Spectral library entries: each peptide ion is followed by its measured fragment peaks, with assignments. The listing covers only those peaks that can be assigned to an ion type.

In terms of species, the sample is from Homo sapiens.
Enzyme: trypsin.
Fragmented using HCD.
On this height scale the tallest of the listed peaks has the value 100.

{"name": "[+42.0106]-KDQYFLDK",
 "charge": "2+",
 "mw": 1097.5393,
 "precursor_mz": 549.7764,
 "peak_list": [
  {"mz": 84.0449, "intensity": 8.59, "assignment": "Q-NH3 immonium"},
  {"mz": 84.0811, "intensity": 100.00, "assignment": "K-NH3 immonium"},
  {"mz": 86.0968, "intensity": 69.36, "assignment": "L/I immonium"},
  {"mz": 88.0397, "intensity": 4.87, "assignment": "D immonium"},
  {"mz": 101.0712, "intensity": 9.34, "assignment": "Q immonium"},
  {"mz": 101.1075, "intensity": 1.63, "assignment": "K immonium"},
  {"mz": 120.0807, "intensity": 34.12, "assignment": "F immonium"},
  {"mz": 129.1021, "intensity": 48.89, "assignment": "y1-H2O"},
  {"mz": 130.0862, "intensity": 21.41, "assignment": "y1-NH3"},
  {"mz": 136.0754, "intensity": 60.64, "assignment": "Y immonium"},
  {"mz": 143.1175, "intensity": 18.03, "assignment": "a1"},
  {"mz": 147.1124, "intensity": 35.30, "assignment": "y1"},
  {"mz": 171.1125, "intensity": 4.62, "assignment": "b1"},
  {"mz": 201.1228, "intensity": 15.98, "assignment": "int(LD-CO)"},
  {"mz": 216.0974, "intensity": 1.71, "assignment": "int(DQ-CO)"},
  {"mz": 229.1157, "intensity": 5.85, "assignment": "int(LD)"},
  {"mz": 244.0909, "intensity": 5.95, "assignment": "int(DQ)"},
  {"mz": 244.1287, "intensity": 5.74, "assignment": "y2-H2O"},
  {"mz": 258.1443, "intensity": 3.50, "assignment": "a2"},
  {"mz": 262.1388, "intensity": 35.11, "assignment": "y2"},
  {"mz": 268.1288, "intensity": 8.13, "assignment": "b2-H2O"},
  {"mz": 283.1425, "intensity": 2.03, "assignment": "int(YF-CO)"},
  {"mz": 286.1390, "intensity": 63.10, "assignment": "b2"},
  {"mz": 292.1291, "intensity": 4.22, "assignment": "int(QY)"},
  {"mz": 311.1380, "intensity": 4.46, "assignment": "int(YF)"},
  {"mz": 375.2232, "intensity": 19.41, "assignment": "y3"},
  {"mz": 376.1854, "intensity": 2.01, "assignment": "int(FLD)"},
  {"mz": 386.2029, "intensity": 1.61, "assignment": "a3"},
  {"mz": 407.1536, "intensity": 5.81, "assignment": "int(DQY)"},
  {"mz": 414.1973, "intensity": 17.36, "assignment": "b3"},
  {"mz": 439.1948, "intensity": 2.06, "assignment": "int(QYF)"},
  {"mz": 522.2944, "intensity": 13.85, "assignment": "y4"},
  {"mz": 541.2613, "intensity": 1.76, "assignment": "prec-NH3²⁺"},
  {"mz": 577.2576, "intensity": 8.01, "assignment": "b4"},
  {"mz": 685.3536, "intensity": 12.75, "assignment": "y5"},
  {"mz": 796.3903, "intensity": 9.84, "assignment": "y6-NH3"},
  {"mz": 813.4117, "intensity": 9.25, "assignment": "y6"},
  {"mz": 928.4379, "intensity": 18.46, "assignment": "y7"}
]}
Confidence: 95%